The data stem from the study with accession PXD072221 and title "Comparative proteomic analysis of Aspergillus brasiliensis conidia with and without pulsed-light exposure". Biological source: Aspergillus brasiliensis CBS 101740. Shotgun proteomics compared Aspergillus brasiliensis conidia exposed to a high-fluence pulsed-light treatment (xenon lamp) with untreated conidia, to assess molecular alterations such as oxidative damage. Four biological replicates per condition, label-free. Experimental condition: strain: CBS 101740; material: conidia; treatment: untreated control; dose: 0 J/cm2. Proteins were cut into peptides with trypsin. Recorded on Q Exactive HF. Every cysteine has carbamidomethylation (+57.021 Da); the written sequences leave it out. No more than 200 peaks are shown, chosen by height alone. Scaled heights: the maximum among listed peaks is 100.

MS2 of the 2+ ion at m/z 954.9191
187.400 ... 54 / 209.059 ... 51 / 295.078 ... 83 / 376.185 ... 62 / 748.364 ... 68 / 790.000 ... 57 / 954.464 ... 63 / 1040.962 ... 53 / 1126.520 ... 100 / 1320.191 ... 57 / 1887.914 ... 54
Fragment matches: 376.185 = y3, 748.364 = y6, 1126.520 = y9, 295.078 = b2
Putative peptide: M(+15.99)M(+15.99)QGFGVNTYCLVNDK, probability 0.90
PTMs: oxidation on M1 and oxidation on M2 | Molecular formula: C80H125N21O27S3 | Share of listed intensity explained: 45% | Bonds covered: 4 of 15 | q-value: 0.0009 | Protein match: Catalase (ASPBRDRAFT_35995, A0A1L9UYS1) | Species: Aspergillus brasiliensis | Measured neutral mass: 1907.824 Da | Residues whose order the peaks leave open: Q3-V7, N8-Y10, C11-V13, N14-K16